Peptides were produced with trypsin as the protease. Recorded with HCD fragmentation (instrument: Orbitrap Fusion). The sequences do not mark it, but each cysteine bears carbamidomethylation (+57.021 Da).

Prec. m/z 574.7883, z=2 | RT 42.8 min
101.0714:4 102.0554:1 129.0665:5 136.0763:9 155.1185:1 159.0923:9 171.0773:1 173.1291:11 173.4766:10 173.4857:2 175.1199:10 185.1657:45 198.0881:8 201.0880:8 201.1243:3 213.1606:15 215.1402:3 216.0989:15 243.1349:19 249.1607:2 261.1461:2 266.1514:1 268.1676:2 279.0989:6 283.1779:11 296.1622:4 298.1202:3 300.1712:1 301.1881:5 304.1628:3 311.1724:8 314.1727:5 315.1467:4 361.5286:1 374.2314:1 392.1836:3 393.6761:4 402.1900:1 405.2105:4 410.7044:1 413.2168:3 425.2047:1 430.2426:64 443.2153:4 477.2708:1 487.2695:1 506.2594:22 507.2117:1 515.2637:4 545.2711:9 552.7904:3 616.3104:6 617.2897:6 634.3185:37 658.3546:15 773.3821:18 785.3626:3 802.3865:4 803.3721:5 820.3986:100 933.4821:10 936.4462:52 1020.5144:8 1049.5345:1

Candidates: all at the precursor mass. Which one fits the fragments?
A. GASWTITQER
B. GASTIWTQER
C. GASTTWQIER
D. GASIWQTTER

Answer: D
Matched fragment ions of the b and y series: 7 for A, 7 for B, 6 for C and 12 for D.

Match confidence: near certain, 99%
Labelled peaks:
101.0714,a2
102.0554,E immonium
129.0665,b2
159.0923,W immonium
173.1291,int(SI-CO)
175.1199,y1
198.0881,b3-H2O
201.1243,int(SI)
216.0989,b3
300.1712,int(IW)
304.1628,y2
311.1724,b4-H2O
315.1467,int(WQ)
402.1900,y6-NH3^2
405.2105,y3
410.7044,y6^2
487.2695,a5
506.2594,y4
515.2637,b5
616.3104,y5-H2O
617.2897,y5-NH3
634.3185,y5
802.3865,y6-H2O
803.3721,y6-NH3
820.3986,y6
933.4821,y7
1020.5144,y8